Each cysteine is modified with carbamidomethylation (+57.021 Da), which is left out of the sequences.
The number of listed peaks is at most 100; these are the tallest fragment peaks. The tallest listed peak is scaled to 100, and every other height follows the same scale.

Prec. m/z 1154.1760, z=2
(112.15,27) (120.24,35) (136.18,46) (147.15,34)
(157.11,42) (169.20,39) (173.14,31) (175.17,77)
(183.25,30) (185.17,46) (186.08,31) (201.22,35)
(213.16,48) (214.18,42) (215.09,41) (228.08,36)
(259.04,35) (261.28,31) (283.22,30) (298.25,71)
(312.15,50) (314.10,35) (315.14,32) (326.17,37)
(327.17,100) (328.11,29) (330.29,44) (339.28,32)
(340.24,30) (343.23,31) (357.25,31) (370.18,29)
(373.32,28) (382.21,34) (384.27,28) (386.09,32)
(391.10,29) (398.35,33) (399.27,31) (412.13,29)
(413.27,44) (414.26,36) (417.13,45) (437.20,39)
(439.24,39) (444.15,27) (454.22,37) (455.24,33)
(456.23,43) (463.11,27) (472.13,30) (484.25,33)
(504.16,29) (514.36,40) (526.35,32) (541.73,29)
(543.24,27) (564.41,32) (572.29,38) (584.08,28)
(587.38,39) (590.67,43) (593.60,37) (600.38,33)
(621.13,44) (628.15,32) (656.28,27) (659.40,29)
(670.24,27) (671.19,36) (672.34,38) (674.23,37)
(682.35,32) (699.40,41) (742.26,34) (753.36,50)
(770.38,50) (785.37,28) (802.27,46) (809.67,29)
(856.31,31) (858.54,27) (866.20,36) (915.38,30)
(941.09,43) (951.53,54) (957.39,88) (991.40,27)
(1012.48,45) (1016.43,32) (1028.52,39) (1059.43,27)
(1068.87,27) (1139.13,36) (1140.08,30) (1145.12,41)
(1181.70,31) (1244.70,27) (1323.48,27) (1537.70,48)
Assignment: SPIEYVLIQLAEPLLSPIRR
Assignment confidence: 99%
Alternatives: -
Modified residues: none
Formula: C107H179N27O29
Theoretical neutral mass: 2306.3362 Da
Intensity explained: 14%
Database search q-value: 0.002
Peak assignments:
m/z 175.17: y1
m/z 444.15: y3
m/z 951.53: y8
m/z 941.09: y16(2+)
m/z 185.17: b2
m/z 298.25: b3
m/z 915.38: b8
m/z 572.29: b5-H2O
m/z 157.11: a2 or y1-H2O
m/z 1145.12: parent-H2O(2+)
m/z 136.18: imm Y

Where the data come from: Taxonomy: Salmonella phage SPN3US. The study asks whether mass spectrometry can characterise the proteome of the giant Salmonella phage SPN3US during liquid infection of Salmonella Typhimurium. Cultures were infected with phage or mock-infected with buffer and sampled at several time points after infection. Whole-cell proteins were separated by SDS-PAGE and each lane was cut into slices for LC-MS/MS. Conditions of this sample: material: cells; medium: M9CA medium with glucose. Digestion enzyme: trypsin. Mass spectrometer: Orbitrap Fusion Lumos. Fragment tolerance: 0.5 m/z.